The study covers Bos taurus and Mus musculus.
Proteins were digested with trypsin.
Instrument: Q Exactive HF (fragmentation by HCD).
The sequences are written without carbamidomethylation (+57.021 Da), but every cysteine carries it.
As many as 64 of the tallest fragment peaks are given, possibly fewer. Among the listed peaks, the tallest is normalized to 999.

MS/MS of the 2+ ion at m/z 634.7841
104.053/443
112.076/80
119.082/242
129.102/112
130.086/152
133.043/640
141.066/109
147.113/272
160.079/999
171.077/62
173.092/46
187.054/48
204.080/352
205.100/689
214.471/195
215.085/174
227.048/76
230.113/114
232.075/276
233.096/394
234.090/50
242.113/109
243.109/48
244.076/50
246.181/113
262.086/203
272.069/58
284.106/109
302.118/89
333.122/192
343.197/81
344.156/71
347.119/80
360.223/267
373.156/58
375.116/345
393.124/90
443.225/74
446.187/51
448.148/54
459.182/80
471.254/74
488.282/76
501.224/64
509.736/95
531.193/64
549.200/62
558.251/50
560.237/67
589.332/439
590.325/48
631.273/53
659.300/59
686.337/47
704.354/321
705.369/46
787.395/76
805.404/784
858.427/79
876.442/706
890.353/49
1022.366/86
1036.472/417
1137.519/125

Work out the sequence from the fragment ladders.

The precursor appears at m/z 634.7841 with charge 2+; its neutral mass is 1267.554 Da.

Reading from the C-terminal end, the y series starts at water plus a proton (19.018):
y1 147.113: +128.095 = K
y2 246.181: +99.068 = V
y3 360.223: +114.042 = N
y4 488.282: +128.059 = Q
y5 589.332: +101.050 = T
y6 704.354: +115.022 = D
y7 805.404: +101.050 = T
y8 876.442: +71.038 = A
y9 1036.472: +160.030 = C(+57.02)
y10 1137.519: +101.047 = T
The gap from the last y ion to the whole peptide (MH+) is 131.04, which corresponds to M

b ladder as read from the N-terminus, with a proton (1.007) as the base:
b2 233.096: +232.089 = a gap that could be M + T
b3 393.124: +160.028 = C(+57.02)

Peptide match MTCATDTQNVK; calc. mass 1267.554 Da.

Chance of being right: 99%
Peak labels: imm M (104.053), y1-H2O+ (129.102), y1-NH3+ (130.086), imm C(cam) (133.043), y1+ (147.113), AT internal (173.092), CA-CO internal (204.080), a2+ (205.100), b2-H2O+ (215.085), TQ internal (230.113), CA internal (232.075), b2+ (233.096), TC-CO internal (234.090), QN internal (243.109), TC-H2O internal (244.076), y2+ (246.181), TC internal (262.086), TCA internal (333.122), y3-NH3+ (343.197), TQN internal (344.156), y3+ (360.223), b3-H2O+ (375.116), b3+ (393.124), TQNV internal (443.225), TDTQ internal (446.187), CATD internal (448.148), DTQN internal (459.182), y4-NH3+ (471.254), y4+ (488.282), y9-H2O++ (509.736), y5+ (589.332), y6+ (704.354), y7-H2O+ (787.395), y7+ (805.404), y8-H2O+ (858.427), y8+ (876.442), y9+ (1036.472), y10+ (1137.519)